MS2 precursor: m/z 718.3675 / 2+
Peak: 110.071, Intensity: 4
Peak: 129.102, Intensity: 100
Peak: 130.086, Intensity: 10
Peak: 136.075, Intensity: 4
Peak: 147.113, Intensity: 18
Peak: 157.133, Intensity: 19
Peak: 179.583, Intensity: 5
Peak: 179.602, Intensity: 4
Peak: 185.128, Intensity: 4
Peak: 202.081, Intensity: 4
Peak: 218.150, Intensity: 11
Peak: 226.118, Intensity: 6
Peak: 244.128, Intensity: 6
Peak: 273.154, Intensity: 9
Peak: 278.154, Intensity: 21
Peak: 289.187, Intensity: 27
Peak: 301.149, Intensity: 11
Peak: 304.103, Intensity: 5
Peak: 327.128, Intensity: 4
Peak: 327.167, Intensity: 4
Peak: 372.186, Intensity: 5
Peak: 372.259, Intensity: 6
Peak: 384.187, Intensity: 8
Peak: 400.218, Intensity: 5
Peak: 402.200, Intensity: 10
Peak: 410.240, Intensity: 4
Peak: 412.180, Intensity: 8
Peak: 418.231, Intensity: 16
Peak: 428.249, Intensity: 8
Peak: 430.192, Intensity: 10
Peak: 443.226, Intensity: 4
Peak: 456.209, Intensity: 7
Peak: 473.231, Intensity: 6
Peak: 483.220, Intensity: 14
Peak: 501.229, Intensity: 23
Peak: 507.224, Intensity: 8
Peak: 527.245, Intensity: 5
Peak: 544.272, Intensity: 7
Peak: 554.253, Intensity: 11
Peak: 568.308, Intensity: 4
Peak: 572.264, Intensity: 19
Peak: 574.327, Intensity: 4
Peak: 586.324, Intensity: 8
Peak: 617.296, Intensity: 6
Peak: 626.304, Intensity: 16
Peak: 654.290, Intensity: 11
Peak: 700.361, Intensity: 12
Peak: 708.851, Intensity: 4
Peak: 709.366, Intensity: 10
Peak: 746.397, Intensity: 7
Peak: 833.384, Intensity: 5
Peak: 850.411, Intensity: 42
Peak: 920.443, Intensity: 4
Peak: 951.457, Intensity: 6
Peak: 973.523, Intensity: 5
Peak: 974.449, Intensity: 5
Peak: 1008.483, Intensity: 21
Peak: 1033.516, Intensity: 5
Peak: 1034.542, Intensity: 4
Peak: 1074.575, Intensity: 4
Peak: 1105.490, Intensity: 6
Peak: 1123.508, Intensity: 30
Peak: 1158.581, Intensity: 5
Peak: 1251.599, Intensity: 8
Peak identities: {"147.113": "y1 +K", "278.154": "y2 +M", "507.224": "y4 +ND", "654.290": "y5 +F", "850.411": "y7 +PV", "951.457": "y8 +T", "1008.483": "y9 +G", "1123.508": "y10 +D", "1251.599": "y11 +K", "626.304": "y11++", "185.128": "b2 +AL", "428.249": "b4 +KD", "586.324": "b6 +GT", "1158.581": "b11", "129.102": "y1-H2O", "130.086": "y1-NH3", "833.384": "y7-NH3", "1105.490": "y10-H2O", "617.296": "y11-H2O++", "410.240": "b4-H2O", "568.308": "b6-H2O", "157.133": "a2", "709.366": "precursor-H2O++", "301.149": "int KDG", "402.200": "int KDGT"}
Leading candidate: ALKDGTPVFNDMK 99%
Chemical formula: C63H102N16O20S
Calculated mass: 1434.7177 Da
Precursor mass error: +1.9 ppm
Explained intensity: 57%
Bonds covered: 9 of 12
Neutral mass: 1434.720 Da
Order taken from the database: A1-L2, P7-V8, N10-D11

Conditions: Sample from Maribacter sp. MAR_2009_72. Sample details: strain: MAR_2009_72 (DSM 29384); material: cells; medium: HaHa_100V with 0.3 g/L casamino acids; treatment: galactose; dose: 2 g/L; time: harvest at OD600 0.25. The peptides result from digestion with trypsin. Instrument: Q Exactive HF; fragmentation: HCD.